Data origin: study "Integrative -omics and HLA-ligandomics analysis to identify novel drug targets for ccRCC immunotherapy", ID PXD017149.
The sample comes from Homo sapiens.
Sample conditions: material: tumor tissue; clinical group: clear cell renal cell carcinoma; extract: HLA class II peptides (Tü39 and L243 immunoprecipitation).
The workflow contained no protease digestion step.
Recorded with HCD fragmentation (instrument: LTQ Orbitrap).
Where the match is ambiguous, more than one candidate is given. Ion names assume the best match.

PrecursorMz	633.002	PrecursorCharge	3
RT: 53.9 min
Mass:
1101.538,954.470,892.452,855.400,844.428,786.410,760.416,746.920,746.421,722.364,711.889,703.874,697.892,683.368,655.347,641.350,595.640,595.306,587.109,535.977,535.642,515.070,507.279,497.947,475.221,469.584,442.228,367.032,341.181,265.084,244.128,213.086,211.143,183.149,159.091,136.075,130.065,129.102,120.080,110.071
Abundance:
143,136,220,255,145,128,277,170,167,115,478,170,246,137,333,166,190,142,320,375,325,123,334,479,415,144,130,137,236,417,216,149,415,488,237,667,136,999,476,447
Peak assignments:
- 265.084: y2 +MD
- 475.221: y4 +PL
- 855.400: y7 +KDH
- 954.470: y8 +V
- 1101.538: y9 +F
- 722.364: y12++ +TLQ
- 786.410: y13++ +K
- 892.452: y15++ +PD
- 595.306: y15+++
- 211.143: b2 +LP
- 711.889: b12++
- 760.416: b13++ +P
- 183.149: a2
- 341.181: PDK internal
- 442.228: PDKT internal
- 683.368: PDKTLQ internal
- 110.071: imm. H
- 120.080: imm. F
- 595.640: y15+++ M+1
Proposed peptide: LPDKTLQFVKDHPLMD 0.99
Elemental formula: C86H137N21O25S | Calculated mass: 1895.9815 Da | Intensity explained: 46% | Protein's organism: Homo sapiens | Residues whose order the peaks leave open: T5-Q7, K10-H12, M15-D16